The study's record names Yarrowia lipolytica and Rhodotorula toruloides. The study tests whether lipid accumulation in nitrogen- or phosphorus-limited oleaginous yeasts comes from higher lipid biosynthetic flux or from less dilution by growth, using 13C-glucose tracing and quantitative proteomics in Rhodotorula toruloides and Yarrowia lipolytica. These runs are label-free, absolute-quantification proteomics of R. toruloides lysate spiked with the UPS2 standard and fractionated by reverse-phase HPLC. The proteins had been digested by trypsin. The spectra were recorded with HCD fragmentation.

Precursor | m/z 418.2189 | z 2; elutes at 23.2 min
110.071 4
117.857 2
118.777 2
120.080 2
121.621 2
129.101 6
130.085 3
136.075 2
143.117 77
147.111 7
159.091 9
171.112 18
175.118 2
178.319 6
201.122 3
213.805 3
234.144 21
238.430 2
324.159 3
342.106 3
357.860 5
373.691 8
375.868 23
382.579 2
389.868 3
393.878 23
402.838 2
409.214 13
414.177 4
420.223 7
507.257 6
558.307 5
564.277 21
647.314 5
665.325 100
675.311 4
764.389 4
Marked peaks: 665.325 is y6, 143.117 is a2, 234.144 is y2, 564.277 is y5, 171.112 is b2, 409.214 is precursor-H2O^2+, 159.091 is imm(W), 373.691 is y7-H2O^2+, 420.223 is y3, 147.111 is y1, 507.257 is y4, 129.101 is y1-H2O, 647.314 is y6-H2O, 764.389 is y7, 324.159 is y6-H2O^2+, 201.122 is VT internal, 130.085 is y1-NH3
Peptide: AVTGSWSK - very high, 99%
PTMs: none | Elemental formula: C37H58N10O12 | Monoisotopic mass: 834.4236 Da | Share of listed intensity explained: 75% | Bonds covered: 7 of 7 | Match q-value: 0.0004 | Peptide ends: one end was not made by the enzyme | Residues whose order the peaks leave open: none